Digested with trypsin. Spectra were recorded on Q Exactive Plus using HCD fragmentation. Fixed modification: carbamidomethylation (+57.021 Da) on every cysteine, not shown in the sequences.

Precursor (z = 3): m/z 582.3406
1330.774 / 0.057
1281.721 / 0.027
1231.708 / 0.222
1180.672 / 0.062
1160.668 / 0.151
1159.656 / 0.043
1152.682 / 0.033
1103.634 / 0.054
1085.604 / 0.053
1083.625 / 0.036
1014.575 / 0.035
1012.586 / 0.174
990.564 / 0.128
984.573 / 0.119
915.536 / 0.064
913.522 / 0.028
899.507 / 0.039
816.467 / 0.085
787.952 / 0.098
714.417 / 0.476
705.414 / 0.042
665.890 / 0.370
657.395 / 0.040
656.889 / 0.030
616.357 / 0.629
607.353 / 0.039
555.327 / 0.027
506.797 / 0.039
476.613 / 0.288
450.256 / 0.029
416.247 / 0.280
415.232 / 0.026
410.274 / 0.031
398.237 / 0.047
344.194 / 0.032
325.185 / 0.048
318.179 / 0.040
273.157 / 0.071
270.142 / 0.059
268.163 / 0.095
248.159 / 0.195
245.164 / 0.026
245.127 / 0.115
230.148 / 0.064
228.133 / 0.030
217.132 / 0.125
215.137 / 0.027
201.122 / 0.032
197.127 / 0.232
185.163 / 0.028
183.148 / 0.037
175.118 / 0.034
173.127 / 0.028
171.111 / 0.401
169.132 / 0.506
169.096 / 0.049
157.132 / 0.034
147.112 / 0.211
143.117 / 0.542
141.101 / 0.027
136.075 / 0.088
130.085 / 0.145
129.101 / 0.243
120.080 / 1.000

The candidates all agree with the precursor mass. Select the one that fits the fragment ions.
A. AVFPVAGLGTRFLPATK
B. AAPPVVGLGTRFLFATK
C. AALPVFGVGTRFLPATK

Result: A, AVFPVAGLGTRFLPATK.

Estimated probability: 99%
Marked peaks: 120.08 = immonium F, 129.10 = y1-H2O, 130.09 = y1-NH3, 141.10 = int(PA-CO), 143.12 = a2, 147.11 = y1, 169.10 = int(PA), 169.13 = int(PV-CO), 171.11 = b2, 197.13 = int(PV), 217.13 = int(FP-CO), 228.13 = int(VAG), 230.15 = y2-H2O, 245.13 = int(FP), 248.16 = y2, 268.16 = int(PVA), 270.14 = int(PAT), 318.18 = b3, 325.19 = int(PVAG), 344.19 = int(VFP), 398.24 = y4-H2O, 415.23 = b4, 416.25 = y4, 476.61 = y14+++, 607.35 = y12-H2O++, 616.36 = y12++, 656.89 = y13-H2O++, 657.40 = y13-H2O++ isotope, 665.89 = y13++, 705.41 = y14-H2O++, 714.42 = y14++, 787.95 = y15++, 915.54 = y8-H2O, 990.56 = y9, 1160.67 = y11, 1231.71 = y12, 1330.77 = y13